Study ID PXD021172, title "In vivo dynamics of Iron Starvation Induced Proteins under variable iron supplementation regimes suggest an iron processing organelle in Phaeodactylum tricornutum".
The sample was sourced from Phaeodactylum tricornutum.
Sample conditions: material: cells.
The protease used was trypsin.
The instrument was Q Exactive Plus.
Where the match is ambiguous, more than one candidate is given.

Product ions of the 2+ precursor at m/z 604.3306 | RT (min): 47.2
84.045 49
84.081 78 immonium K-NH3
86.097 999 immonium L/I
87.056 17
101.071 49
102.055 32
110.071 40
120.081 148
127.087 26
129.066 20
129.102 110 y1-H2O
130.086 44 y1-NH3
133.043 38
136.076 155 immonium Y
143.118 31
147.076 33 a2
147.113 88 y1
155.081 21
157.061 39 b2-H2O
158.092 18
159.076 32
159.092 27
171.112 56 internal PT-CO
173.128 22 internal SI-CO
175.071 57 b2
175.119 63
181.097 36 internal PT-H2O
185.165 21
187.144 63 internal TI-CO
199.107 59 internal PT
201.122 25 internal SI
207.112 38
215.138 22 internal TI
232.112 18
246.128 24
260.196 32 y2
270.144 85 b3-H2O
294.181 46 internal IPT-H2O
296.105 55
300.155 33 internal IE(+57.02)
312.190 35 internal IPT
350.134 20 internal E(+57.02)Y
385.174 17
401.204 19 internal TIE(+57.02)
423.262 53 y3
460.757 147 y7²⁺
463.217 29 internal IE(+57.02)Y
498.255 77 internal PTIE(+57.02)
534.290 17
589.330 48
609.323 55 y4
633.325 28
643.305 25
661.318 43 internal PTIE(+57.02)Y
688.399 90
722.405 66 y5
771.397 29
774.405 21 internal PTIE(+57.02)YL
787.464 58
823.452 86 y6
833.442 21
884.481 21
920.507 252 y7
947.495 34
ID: SSIPTIE(+57.02)YLK
Posterior probability: 90%
Formula: C55H90N12O18; Calculated monoisotopic mass: 1206.6496 Da; Error: -2.4 ppm; Share of listed intensity explained: 72%; Cleavages seen: 8 of 9; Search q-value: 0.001; Protein: Phosphoglycerate kinase (PGK1, Q9M7P7); Protein positions: 82-91; Organism: Phaeodactylum tricornutum; Neutral mass: 1206.647 Da